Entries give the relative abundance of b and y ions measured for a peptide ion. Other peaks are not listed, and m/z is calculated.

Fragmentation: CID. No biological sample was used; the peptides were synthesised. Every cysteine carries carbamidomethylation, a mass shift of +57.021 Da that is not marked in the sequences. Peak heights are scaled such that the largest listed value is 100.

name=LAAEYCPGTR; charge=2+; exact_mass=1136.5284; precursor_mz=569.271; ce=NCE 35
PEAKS
175.119 ... 2 (y1)
185.128 ... 17 (b2)
256.166 ... 12 (b3)
276.167 ... 2 (y2)
295.639 ... 1 (y5^2)
333.188 ... 2 (y3)
377.171 ... 10 (y6^2)
385.208 ... 26 (b4)
430.241 ... 85 (y4)
441.692 ... 2 (y7^2)
477.211 ... 74 (y8^2)
512.729 ... 15 (y9^2)
548.271 ... 36 (b5)
590.271 ... 77 (y5)
708.302 ... 45 (b6)
753.335 ... 100 (y6)
805.355 ... 3 (b7)
862.376 ... 3 (b8)
882.377 ... 39 (y7)
953.415 ... 70 (y8)
963.424 ... 4 (b9)
1024.452 ... 4 (y9)

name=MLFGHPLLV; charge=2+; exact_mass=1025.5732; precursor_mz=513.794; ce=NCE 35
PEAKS
231.170 ... 8 (y2)
245.132 ... 31 (b2)
318.197 ... 1 (y6^2)
342.170 ... 1 (b6^2)
344.254 ... 1 (y3)
392.200 ... 13 (b3)
398.712 ... 6 (b7^2)
441.307 ... 38 (y4)
448.274 ... 4 (y8^2)
449.222 ... 3 (b4)
455.254 ... 87 (b8^2)
578.366 ... 1 (y5)
586.281 ... 12 (b5)
635.388 ... 16 (y6)
683.333 ... 1 (b6)
782.456 ... 100 (y7)
796.417 ... 17 (b7)
895.540 ... 10 (y8)
909.502 ... 36 (b8)

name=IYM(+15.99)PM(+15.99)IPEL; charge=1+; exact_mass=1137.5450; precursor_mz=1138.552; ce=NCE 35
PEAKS
358.197 ... 10 (y3)
424.190 ... 1 (b3)
471.281 ... 6 (y4)
521.243 ... 2 (b4)
618.317 ... 1 (y5)
668.278 ... 8 (b5)
715.370 ... 37 (y6)
781.362 ... 100 (b6)
862.405 ... 9 (y7)
878.415 ... 3 (b7)
1007.458 ... 30 (b8)
1025.468 ... 4 (y8)

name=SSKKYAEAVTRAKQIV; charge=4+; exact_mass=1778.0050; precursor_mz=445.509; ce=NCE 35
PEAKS
152.087 ... 1 (b3^2)
175.071 ... 13 (b2)
216.134 ... 4 (b4^2)
222.459 ... 2 (b6^3)
231.170 ... 11 (y2)
244.166 ... 1 (y4^2)
279.684 ... 1 (y5^2)
289.152 ... 11 (b8^3)
297.666 ... 7 (b5^2)
303.166 ... 6 (b3)
305.531 ... 5 (y8^3)
322.175 ... 2 (b9^3)
329.210 ... 2 (y9^3)
333.184 ... 12 (b6^2)
359.229 ... 3 (y3)
372.224 ... 4 (y10^3)
395.903 ... 17 (y11^3)
397.706 ... 20 (b7^2)
407.891 ... 21 (b11^3)
408.259 ... 21 (y7^2)
431.261 ... 22 (b4)
431.570 ... 22 (b12^3)
433.224 ... 9 (b8^2)
450.258 ... 2 (y12^3)
457.793 ... 15 (y8^2)
474.268 ... 52 (b13^3)
482.759 ... 16 (b9^2)
487.324 ... 19 (y4)
492.956 ... 76 (y13^3)
493.311 ... 76 (y9^2)
516.955 ... 67 (b14^3)
535.654 ... 100 (y14^3)
554.649 ... 94 (b15^3)
557.833 ... 81 (y10^2)
564.665 ... 48 (y15^3)
593.351 ... 39 (y11^2)
594.325 ... 15 (b5)
611.333 ... 9 (b11^2)
646.852 ... 13 (b12^2)
665.362 ... 7 (b6)
674.883 ... 17 (y12^2)
710.899 ... 44 (b13^2)
714.462 ... 2 (y6)
738.930 ... 12 (y13^2)
774.928 ... 19 (b14^2)
794.404 ... 7 (b7)
815.510 ... 3 (y7)
831.470 ... 1 (b15^2)
865.441 ... 3 (b8)
914.578 ... 1 (y8)
964.510 ... 1 (b9)
985.615 ... 1 (y9)
1065.557 ... 1 (b10)
1114.658 ... 1 (y10)
1292.696 ... 1 (b12)

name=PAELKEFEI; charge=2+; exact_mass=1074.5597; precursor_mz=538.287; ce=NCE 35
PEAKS
169.097 ... 25 (b2)
261.145 ... 7 (y2)
270.163 ... 3 (b5^2)
298.140 ... 41 (b3)
408.213 ... 20 (y3)
408.219 ... 20 (b7^2)
411.224 ... 59 (b4)
472.740 ... 94 (b8^2)
665.350 ... 36 (y5)
668.361 ... 15 (b6)
778.435 ... 44 (y6)
815.430 ... 34 (b7)
907.477 ... 100 (y7)
944.472 ... 75 (b8)
978.514 ... 38 (y8)

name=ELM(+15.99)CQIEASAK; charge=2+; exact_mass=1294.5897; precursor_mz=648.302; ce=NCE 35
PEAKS
218.150 ... 16 (y2)
243.134 ... 1 (b2)
305.182 ... 42 (y3)
376.219 ... 50 (y4)
390.169 ... 5 (b3)
505.262 ... 100 (y5)
527.239 ... 74 (y9^2)
550.200 ... 1 (b4)
583.781 ... 6 (y10^2)
618.346 ... 45 (y6)
678.259 ... 3 (b5)
746.404 ... 24 (y7)
791.343 ... 5 (b6)
906.435 ... 68 (y8)
920.385 ... 5 (b7)
991.422 ... 7 (b8)
1053.470 ... 6 (y9)
1078.454 ... 5 (b9)
1149.491 ... 3 (b10)
1166.554 ... 1 (y10)

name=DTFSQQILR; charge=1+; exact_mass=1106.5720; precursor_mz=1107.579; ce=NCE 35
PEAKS
364.150 ... 1 (b3)
401.287 ... 1 (y3)
451.182 ... 1 (b4)
529.346 ... 1 (y4)
579.241 ... 2 (b5)
657.404 ... 1 (y5)
707.299 ... 3 (b6)
744.436 ... 2 (y6)
820.384 ... 3 (b7)
891.505 ... 3 (y7)
933.468 ... 1 (b8)
992.552 ... 100 (y8)

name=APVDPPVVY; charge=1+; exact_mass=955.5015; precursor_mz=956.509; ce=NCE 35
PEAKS
268.166 ... 1 (b3)
281.150 ... 1 (y2)
380.218 ... 1 (y3)
383.193 ... 2 (b4)
477.271 ... 4 (y4)
480.245 ... 2 (b5)
574.324 ... 100 (y5)
577.298 ... 1 (b6)
676.366 ... 26 (b7)
689.350 ... 9 (y6)
775.435 ... 90 (b8)
788.419 ... 1 (y7)
885.472 ... 2 (y8)

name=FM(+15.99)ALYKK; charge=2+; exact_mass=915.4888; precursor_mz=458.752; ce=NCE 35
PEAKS
147.113 ... 6 (y1)
275.208 ... 5 (y2)
276.181 ... 1 (y4^2)
295.111 ... 25 (b2)
311.700 ... 2 (y5^2)
366.148 ... 15 (b3)
385.217 ... 12 (y6^2)
438.271 ... 14 (y3)
479.232 ... 9 (b4)
551.355 ... 14 (y4)
622.392 ... 100 (y5)
642.296 ... 16 (b5)
769.428 ... 8 (y6)
770.391 ... 7 (b6)

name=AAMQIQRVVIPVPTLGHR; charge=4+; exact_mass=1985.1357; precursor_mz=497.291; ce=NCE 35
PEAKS
143.081 ... 1 (b2)
161.433 ... 1 (y4^3)
175.119 ... 1 (y1)
185.103 ... 1 (y3^2)
195.115 ... 1 (y5^3)
227.466 ... 1 (y6^3)
274.122 ... 2 (b3)
292.169 ... 1 (y5^2)
292.840 ... 1 (y8^3)
312.178 ... 1 (y2)
330.535 ... 1 (y9^3)
340.696 ... 24 (y6^2)
369.199 ... 6 (y3)
390.230 ... 2 (y7^2)
400.216 ... 9 (b7^2)
402.181 ... 2 (b4)
438.756 ... 38 (y8^2)
448.614 ... 9 (y12^3)
449.750 ... 12 (b8^2)
482.283 ... 8 (y4)
491.300 ... 2 (y13^3)
499.284 ... 1 (b9^2)
515.265 ... 3 (b5)
528.995 ... 14 (y14^3)
544.832 ... 11 (y10^2)
555.826 ... 18 (b10^2)
571.681 ... 26 (y15^3)
583.331 ... 5 (y5)
594.367 ... 5 (y11^2)
604.353 ... 6 (b11^2)
604.682 ... 6 (b17^3)
615.361 ... 100 (y16^3)
639.040 ... 13 (y17^3)
643.323 ... 3 (b6)
653.887 ... 4 (b12^2)
672.417 ... 1 (y12^2)
680.384 ... 22 (y6)
702.413 ... 14 (b13^2)
752.937 ... 1 (b14^2)
779.452 ... 2 (y7)
799.424 ... 1 (b7)
809.479 ... 1 (b15^2)
876.505 ... 7 (y8)
898.493 ... 1 (b8)
906.519 ... 1 (b17^2)
922.538 ... 1 (y16^2)
989.589 ... 1 (y9)
997.561 ... 2 (b9)
1088.657 ... 1 (y10)
1110.645 ... 2 (b10)

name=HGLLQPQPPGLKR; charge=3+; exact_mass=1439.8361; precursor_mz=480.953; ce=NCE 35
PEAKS
175.119 ... 1 (y1)
195.088 ... 2 (b2)
211.132 ... 1 (b4^2)
237.163 ... 1 (y4^2)
275.161 ... 3 (b5^2)
285.690 ... 2 (y5^2)
303.214 ... 1 (y2)
308.172 ... 3 (b3)
323.687 ... 3 (b6^2)
334.216 ... 41 (y6^2)
387.716 ... 8 (b7^2)
398.245 ... 1 (y7^2)
416.298 ... 1 (y3)
421.256 ... 9 (b4)
436.243 ... 3 (b8^2)
446.772 ... 28 (y8^2)
473.319 ... 1 (y4)
510.801 ... 1 (y9^2)
513.280 ... 1 (b10^2)
549.314 ... 99 (b5)
567.343 ... 4 (y10^2)
569.822 ... 1 (b11^2)
570.372 ... 12 (y5)
623.885 ... 4 (y11^2)
646.367 ... 2 (b6)
652.396 ... 11 (y12^2)
667.425 ... 100 (y6)
774.426 ... 18 (b7)
795.484 ... 1 (y7)
871.478 ... 1 (b8)
892.536 ... 4 (y8)
1138.637 ... 1 (b11)

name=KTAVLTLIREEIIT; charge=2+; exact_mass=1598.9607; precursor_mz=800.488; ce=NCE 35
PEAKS
230.150 ... 1 (b2)
233.150 ... 1 (y2)
301.187 ... 1 (b3)
346.234 ... 1 (y3)
364.239 ... 1 (b7^2)
400.255 ... 1 (b4)
437.256 ... 1 (y7^2)
475.276 ... 1 (y4)
498.832 ... 1 (b9^2)
513.340 ... 4 (b5)
544.322 ... 1 (y9^2)
563.353 ... 1 (b10^2)
600.864 ... 1 (y10^2)
604.319 ... 1 (y5)
614.387 ... 3 (b6)
627.874 ... 21 (b11^2)
650.398 ... 1 (y11^2)
684.417 ... 71 (b12^2)
727.471 ... 10 (b7)
736.440 ... 1 (y13^2)
740.958 ... 100 (b13^2)
760.420 ... 9 (y6)
840.555 ... 5 (b8)
873.504 ... 8 (y7)
986.588 ... 5 (y8)
996.656 ... 3 (b9)
1087.636 ... 12 (y9)
1125.699 ... 2 (b10)
1200.720 ... 8 (y10)
1254.742 ... 4 (b11)
1299.788 ... 2 (y11)
1367.826 ... 6 (b12)
1370.825 ... 3 (y12)
1471.873 ... 4 (y13)
1480.910 ... 1 (b13)

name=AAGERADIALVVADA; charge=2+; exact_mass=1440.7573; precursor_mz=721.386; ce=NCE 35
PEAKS
205.082 ... 1 (y2)
276.119 ... 5 (y3)
329.146 ... 1 (b4)
375.187 ... 23 (y4)
392.701 ... 1 (b8^2)
428.220 ... 1 (b9^2)
474.256 ... 11 (y5)
484.762 ... 20 (b10^2)
485.247 ... 20 (b5)
534.296 ... 100 (b11^2)
556.284 ... 2 (b6)
557.317 ... 1 (y11^2)
583.830 ... 75 (b12^2)
587.340 ... 5 (y6)
619.349 ... 61 (b13^2)
621.838 ... 1 (y12^2)
650.349 ... 1 (y13^2)
658.377 ... 7 (y7)
671.311 ... 3 (b7)
676.862 ... 38 (b14^2)
685.867 ... 2 (y14^2)
771.461 ... 2 (y8)
784.395 ... 16 (b8)
855.432 ... 12 (b9)
886.488 ... 1 (y9)
957.525 ... 1 (y10)
968.516 ... 44 (b10)
1067.584 ... 83 (b11)
1113.626 ... 1 (y11)
1166.653 ... 16 (b12)
1237.690 ... 2 (b13)
1242.669 ... 1 (y12)
1352.717 ... 1 (b14)